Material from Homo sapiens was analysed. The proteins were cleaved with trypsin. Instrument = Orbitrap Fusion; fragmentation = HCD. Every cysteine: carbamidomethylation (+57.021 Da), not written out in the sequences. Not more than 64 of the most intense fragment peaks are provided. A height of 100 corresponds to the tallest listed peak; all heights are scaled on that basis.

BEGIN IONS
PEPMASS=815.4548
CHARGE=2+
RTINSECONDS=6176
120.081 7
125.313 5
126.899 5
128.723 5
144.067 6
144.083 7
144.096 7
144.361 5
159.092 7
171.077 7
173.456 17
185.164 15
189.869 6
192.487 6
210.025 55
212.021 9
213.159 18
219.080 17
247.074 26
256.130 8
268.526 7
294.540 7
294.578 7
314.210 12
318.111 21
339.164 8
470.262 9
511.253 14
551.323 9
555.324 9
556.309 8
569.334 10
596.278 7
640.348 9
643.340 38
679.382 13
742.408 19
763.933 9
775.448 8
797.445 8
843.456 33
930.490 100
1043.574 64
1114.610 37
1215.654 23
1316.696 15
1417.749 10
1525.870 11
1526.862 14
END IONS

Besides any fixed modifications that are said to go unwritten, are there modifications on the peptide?
Yes. Modification entry: a heavy SILAC label on R16.

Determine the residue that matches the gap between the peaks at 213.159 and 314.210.
Observed difference: 101.051. Matching residue: threonine (T). Residue mass: 101.048.

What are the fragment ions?
556.309  y5
643.340  y6 +S
742.408  y7 +V
843.456  y8 +T
930.490  y9 +S
1043.574  y10 +L
1114.610  y11 +A
1215.654  y12 +T
1316.696  y13 +T
1417.749  y14 +T
213.159  b2 +VL
314.210  b3 +T
569.334  b6-18
185.164  a2

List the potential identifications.
- VLTTTALSTVSSGVQR(+10) (0.99)

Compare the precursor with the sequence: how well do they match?
The error is -1.4 ppm relative to the theoretical m/z of 815.4559.

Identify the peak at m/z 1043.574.
The peak at m/z 1043.574 belongs to y10, i.e. the last 10 residues (LSTVSSGVQR), charge 1+.

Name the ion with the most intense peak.
The ion at m/z 930.490 is y9, corresponding to the last 9 residues (STVSSGVQR), charge 1+.

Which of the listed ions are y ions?
y5, y6, y7, y8, y9, y10, y11, y12, y13 and y14.